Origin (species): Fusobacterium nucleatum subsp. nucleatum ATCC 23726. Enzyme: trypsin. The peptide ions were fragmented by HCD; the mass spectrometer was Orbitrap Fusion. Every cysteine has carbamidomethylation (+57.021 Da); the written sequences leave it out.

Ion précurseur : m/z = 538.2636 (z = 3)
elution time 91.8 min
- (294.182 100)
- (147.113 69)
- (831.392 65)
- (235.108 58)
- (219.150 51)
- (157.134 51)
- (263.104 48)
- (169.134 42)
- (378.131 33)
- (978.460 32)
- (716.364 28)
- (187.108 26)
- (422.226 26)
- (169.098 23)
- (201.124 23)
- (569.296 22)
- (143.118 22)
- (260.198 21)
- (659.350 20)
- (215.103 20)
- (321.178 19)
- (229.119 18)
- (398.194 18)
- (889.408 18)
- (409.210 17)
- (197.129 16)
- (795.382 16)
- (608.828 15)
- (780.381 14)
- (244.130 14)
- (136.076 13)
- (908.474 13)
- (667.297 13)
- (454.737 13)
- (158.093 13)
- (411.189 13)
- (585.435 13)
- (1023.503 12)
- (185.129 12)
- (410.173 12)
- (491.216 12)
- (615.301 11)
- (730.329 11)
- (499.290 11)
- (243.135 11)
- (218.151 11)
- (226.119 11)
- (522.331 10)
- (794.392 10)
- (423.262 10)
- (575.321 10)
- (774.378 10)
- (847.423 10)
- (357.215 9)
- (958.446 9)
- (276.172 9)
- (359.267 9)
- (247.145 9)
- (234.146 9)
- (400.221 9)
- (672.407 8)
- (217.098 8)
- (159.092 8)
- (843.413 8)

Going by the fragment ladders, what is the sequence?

Since the precursor at m/z 538.2636 has charge 3+, its neutral mass is 1611.769 Da.

Stepping through the y ions from the C-terminus, beginning from water plus a proton (19.018):
y1 147.113: +128.095 = K
y2 294.182: +147.069 = F
y3 409.210: +115.028 = a gap consistent with D
y5 667.297: +258.087 = a gap consistent with E + E
y6 780.381: +113.084 = L/I
y7 908.474: +128.093 = K
y8 1023.503: +115.029 = D
Taking the last y ion from MH+ leaves 589.27 = a stretch of undetermined residues

From these steps alone: <gap 589.27>DKL<gap 258.087><gap 115.028>FK. Any L could be I.

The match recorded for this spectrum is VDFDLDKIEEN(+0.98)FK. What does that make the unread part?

VDFDL accounts for the 589.27 gap (calc. 589.275).
EE accounts for the 258.087 gap (calc. 258.085).
N(+0.98) accounts for the 115.028 gap (calc. 115.027).
The peptide's calculated mass is 1611.767 Da.

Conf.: near certain
Fragment annotation: 147.113: y1; 187.108: a2; 215.103: b2; 276.172: y2-H2O; 294.182: y2; 357.215: LDK internal; 378.131: DFD internal; 409.210: y3; 454.737: y7²⁺; 491.216: DFDL internal; 667.297: y5; 780.381: y6; 908.474: y7; 1023.503: y8